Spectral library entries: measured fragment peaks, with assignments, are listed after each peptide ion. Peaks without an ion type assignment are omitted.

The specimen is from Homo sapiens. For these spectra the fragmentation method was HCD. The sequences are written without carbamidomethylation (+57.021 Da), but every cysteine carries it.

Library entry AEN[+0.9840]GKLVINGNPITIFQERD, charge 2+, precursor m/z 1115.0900
[120.08,8] [F immonium]
[228.13,8] [IN internal]
[290.15,12] [y2+]
[301.15,9] [N[+0.9840]GK internal]
[325.19,8] [NPI internal]
[419.19,8] [y3+]
[501.23,20] [b5+]
[547.25,11] [y4+]
[596.31,12] [b6-H2O+]
[614.31,42] [b6+]
[694.31,48] [y5+]
[713.38,57] [b7+]
[807.40,22] [y6+]
[826.48,30] [b8+]
[908.44,45] [y7+]
[940.50,19] [b9+]
[957.53,70] [y17++]
[1015.05,39] [y18++]
[1106.07,10] [parent-H2O++]
[1106.57,60] [parent-NH3++]
[1111.58,29] [b11+]
[1118.59,100] [y9+]
[1232.62,10] [y10+]
[1289.65,54] [y11+]
[1403.69,85] [y12+]
[1516.78,89] [y13+]
[1615.83,48] [y14+]
[1728.90,28] [y15+]
Conf.: 0.90

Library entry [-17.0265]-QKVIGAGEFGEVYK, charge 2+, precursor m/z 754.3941
[101.07,8] [Q immonium]
[102.06,8] [E immonium]
[120.08,26] [F immonium]
[129.10,42] [y1-H2O+]
[130.09,13] [y1-NH3+]
[136.08,27] [Y immonium]
[147.11,25] [y1+]
[159.08,7] [GE-CO internal]
[187.07,10] [GE internal]
[222.12,8] [b2-H2O+]
[240.13,44] [b2+]
[310.18,20] [y2+]
[311.21,8] [a3+]
[321.19,27] [b3-H2O+]
[339.20,59] [b3+]
[409.25,6] [y3+]
[424.29,25] [a4+]
[452.29,31] [b4+]
[509.31,7] [b5+]
[580.35,8] [b6+]
[595.31,11] [y5+]
[742.38,16] [y6+]
[745.38,7] [parent-H2O++]
[745.89,10] [parent-NH3++]
[928.44,40] [y8+]
[999.48,23] [y9+]
[1056.50,100] [y10+]
[1099.54,9] [b11+]
[1169.59,41] [y11+]
[1198.62,8] [b12+]
[1268.66,9] [y12+]
Conf.: 0.99

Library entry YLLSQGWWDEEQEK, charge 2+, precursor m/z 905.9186
[129.10,10] [y1-H2O+]
[130.09,4] [y1-NH3+]
[136.08,39] [Y immonium]
[147.11,10] [y1+]
[159.09,12] [W immonium]
[201.12,9] [LS internal]
[216.10,8] [SQ internal]
[227.18,8] [LL internal]
[249.16,77] [a2+]
[276.16,8] [y2+]
[277.15,100] [b2+]
[386.21,8] [y3-H2O+]
[390.24,7] [b3+]
[404.21,7] [y3+]
[662.30,23] [y5+]
[777.32,40] [y6+]
[963.41,47] [y7+]
[1206.51,65] [y9+]
[1421.59,45] [y11+]
[1534.69,20] [y12+]
[1535.67,11] [b12+]
Conf.: 0.99

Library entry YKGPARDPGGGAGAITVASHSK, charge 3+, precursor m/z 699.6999
[110.07,15] [H immonium]
[129.10,89] [y1-H2O+]
[136.08,17] [Y immonium]
[147.11,5] [y1+]
[225.10,4] [SH internal]
[234.14,7] [y2+]
[275.14,6] [b2-NH3+]
[292.17,22] [b2+]
[340.16,6] [PGGGA internal]
[349.19,4] [b3+]
[371.20,9] [y3+]
[421.74,3] [y8++]
[440.23,4] [y4-H2O+]
[458.24,11] [y4+]
[511.27,5] [y5-H2O+]
[528.76,4] [b11++]
[529.27,17] [y5+]
[564.28,11] [b12++]
[592.79,15] [b13++]
[628.32,38] [b14++]
[645.35,12] [y21+++]
[655.35,11] [y15++]
[684.86,11] [b15++]
[693.70,6] [parent-H2O+++]
[729.39,44] [y7+]
[735.37,4] [b16++]
[788.40,16] [b7+]
[842.47,19] [y8+]
[874.96,16] [y19++]
[894.46,12] [y20-H2O++]
[903.47,100] [y20++]
[913.51,5] [y9+]
[967.52,4] [y21++]
[970.53,15] [y10+]
[1041.57,4] [y11+]
[1127.56,5] [b12+]
[1255.62,11] [b14+]
[1309.69,6] [y15+]
Conf.: 0.99